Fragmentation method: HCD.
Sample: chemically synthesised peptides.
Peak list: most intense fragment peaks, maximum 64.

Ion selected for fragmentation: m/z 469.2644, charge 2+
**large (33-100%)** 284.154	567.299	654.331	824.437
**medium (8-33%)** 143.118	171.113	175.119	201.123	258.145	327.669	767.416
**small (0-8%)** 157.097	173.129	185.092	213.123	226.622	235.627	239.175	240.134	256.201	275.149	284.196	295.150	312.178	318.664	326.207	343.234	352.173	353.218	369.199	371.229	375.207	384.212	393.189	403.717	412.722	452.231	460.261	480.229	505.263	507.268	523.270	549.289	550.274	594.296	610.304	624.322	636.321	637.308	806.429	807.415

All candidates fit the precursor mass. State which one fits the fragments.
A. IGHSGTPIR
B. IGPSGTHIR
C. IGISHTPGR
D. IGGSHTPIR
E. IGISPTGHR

Answer: E
The counts of b and y ions that match are 7 for A, 6 for B, 12 for C, 7 for D and 15 for E.

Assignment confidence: confident
Fragment matches: 175.119 y1; 312.178 y2; 369.199 y3; 235.627 y4^2+; 567.299 y5; 284.154 y5^2+; 654.331 y6; 327.669 y6^2+; 767.416 y7; 384.212 y7^2+; 824.437 y8; 412.722 y8^2+; 171.113 b2; 284.196 b3; 371.229 b4; 295.150 y2-17; 352.173 y3-17; 226.622 y4-18^2+; 549.289 y5-18; 550.274 y5-17; 275.149 y5-18^2+; 636.321 y6-18; 637.308 y6-17; 318.664 y6-18^2+; 375.207 y7-18^2+; 806.429 y8-18; 807.415 y8-17; 403.717 y8-18^2+; 353.218 b4-18; 143.118 a2; 256.201 a3; 343.234 a4; 460.261 prec-18^2+; 157.097 internal SP-28; 173.129 internal IS-28; 185.092 internal SP; 201.123 internal IS; 240.134 internal GIS-18; 258.145 internal GIS; 393.189 internal PTGH